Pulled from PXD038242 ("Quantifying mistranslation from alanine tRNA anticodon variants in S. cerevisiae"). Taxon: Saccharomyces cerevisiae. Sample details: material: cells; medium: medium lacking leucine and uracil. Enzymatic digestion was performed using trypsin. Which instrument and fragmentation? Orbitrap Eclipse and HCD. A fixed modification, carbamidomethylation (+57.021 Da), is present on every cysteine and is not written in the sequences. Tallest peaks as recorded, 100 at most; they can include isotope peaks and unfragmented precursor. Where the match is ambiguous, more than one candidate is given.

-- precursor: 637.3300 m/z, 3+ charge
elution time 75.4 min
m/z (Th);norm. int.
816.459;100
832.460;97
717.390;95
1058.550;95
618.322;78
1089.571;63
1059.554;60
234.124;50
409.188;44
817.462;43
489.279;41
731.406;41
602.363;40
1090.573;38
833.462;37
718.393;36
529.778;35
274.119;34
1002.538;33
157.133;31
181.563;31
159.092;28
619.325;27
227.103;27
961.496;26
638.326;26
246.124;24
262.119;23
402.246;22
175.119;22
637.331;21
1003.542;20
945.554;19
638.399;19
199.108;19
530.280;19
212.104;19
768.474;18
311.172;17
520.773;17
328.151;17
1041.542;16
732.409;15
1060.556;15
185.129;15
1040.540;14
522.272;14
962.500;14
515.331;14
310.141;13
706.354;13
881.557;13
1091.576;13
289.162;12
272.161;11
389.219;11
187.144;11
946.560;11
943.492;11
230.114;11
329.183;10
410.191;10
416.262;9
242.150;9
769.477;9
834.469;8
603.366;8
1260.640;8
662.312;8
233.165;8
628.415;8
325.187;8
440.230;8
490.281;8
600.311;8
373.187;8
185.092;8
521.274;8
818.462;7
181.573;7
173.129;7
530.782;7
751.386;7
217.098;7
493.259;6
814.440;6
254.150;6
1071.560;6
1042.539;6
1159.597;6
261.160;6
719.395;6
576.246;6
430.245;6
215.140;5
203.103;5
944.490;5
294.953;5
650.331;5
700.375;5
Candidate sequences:
1. NFFLQTTPETLESNLR - 99%
Elemental formula: C85H132N22O28
Share of listed intensity explained: 53%
Bond coverage: 13 of 15
Protein's organism: Saccharomyces cerevisiae
Order not fixed by the main ion series: N1-F2, N14-L15
Annotated peaks: y1 (175.119), internal TT-H2O (185.092), internal TL-CO (187.144), internal TP (199.108), internal TT (203.103), internal QT-H2O (212.104), internal TL (215.140), internal PE (227.103), internal QT (230.114), internal FL-CO (233.165), a2 (234.124), internal LQ (242.150), internal FL (261.160), b2 (262.119), internal TPE-H2O (310.141), internal TPE (328.151), internal FLQ (389.219), y3 (402.246), b3 (409.188), b3 13C (410.191), y4 (489.279), y4 13C (490.281), y9-H2O^2 (520.773), y9-H2O^2 13C (521.274), b4 (522.272), y9^2 (529.778), y9^2 13C (530.280), y9^2 13C2 (530.782), y5-H2O (600.311), y5 (618.322), y5 13C (619.325), parent^3 (637.331), b5 (650.331), y6 (731.406), y6 13C (732.409), b6 (751.386), y7-H2O (814.440), y7 (832.460), y7 13C (833.462), y7 13C2 (834.469), y8-H2O (943.492), y8-H2O 13C (944.490), y8 (961.496), y8 13C (962.500), y9-H2O (1040.540), y9-H2O 13C (1041.542), y9-H2O 13C2 (1042.539), y9 (1058.550), y9 13C (1059.554), y9 13C2 (1060.556), y10 (1159.597), y11 (1260.640)